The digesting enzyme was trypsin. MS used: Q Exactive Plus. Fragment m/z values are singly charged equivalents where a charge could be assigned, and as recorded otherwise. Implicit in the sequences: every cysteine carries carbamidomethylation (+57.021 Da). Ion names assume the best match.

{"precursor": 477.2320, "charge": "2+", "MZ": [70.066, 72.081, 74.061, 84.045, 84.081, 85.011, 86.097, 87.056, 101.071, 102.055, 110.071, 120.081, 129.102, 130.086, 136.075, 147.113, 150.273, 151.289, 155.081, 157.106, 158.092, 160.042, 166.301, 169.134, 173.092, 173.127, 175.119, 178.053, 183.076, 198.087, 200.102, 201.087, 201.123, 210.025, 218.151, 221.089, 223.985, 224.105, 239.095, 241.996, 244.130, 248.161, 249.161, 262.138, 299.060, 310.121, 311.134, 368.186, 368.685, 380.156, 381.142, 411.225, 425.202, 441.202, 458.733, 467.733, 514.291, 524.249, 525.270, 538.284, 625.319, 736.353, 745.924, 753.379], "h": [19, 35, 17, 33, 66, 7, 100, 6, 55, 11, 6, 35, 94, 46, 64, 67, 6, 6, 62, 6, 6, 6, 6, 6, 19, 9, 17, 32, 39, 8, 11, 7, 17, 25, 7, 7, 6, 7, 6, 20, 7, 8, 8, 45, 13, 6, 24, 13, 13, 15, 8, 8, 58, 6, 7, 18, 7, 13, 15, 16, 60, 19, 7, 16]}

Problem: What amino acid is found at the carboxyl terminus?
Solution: The residue is lysine (K).

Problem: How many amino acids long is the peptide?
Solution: It has 8 residues.

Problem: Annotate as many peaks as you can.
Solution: immonium E-H2O 84.045; immonium K-NH3 84.081; immonium L/I 86.097; immonium Q 101.071; a1 102.055; y1-H2O 129.102; y1-NH3 130.086; immonium Y 136.075; y1 147.113; a2 173.092; int(SL-CO) 173.127; b2-H2O 183.076; int(AQ) 200.102; b2 201.087; int(SL) 201.123; y2-H2O 244.130; y2 262.138; b3-H2O 311.134; y6-H2O^2 368.186; y6-NH3^2 368.685; y3 425.202; y4 538.284; y5 625.319; y6-NH3 736.353; y6 753.379

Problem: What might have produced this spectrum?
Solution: EAQSLYDK [very strong]